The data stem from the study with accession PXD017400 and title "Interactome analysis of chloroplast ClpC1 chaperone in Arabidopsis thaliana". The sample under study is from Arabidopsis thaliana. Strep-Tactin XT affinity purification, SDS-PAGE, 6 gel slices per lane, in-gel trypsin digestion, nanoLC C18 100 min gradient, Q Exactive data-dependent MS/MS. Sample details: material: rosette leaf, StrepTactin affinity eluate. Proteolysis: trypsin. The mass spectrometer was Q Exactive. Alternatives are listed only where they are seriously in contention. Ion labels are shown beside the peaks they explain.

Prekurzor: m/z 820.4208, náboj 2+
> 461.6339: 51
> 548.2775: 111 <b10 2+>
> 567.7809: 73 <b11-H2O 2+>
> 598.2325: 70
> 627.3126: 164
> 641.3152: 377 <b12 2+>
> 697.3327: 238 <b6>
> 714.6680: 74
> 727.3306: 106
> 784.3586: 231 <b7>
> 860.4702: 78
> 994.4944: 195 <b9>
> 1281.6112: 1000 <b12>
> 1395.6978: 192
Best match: STSQH[Carbamidomethyl]VSPITGEILN, 15% / [Carbamidomethyl]-STSQHVSPITGEILN, 15%
Positional isomers that this scan does not fully resolve.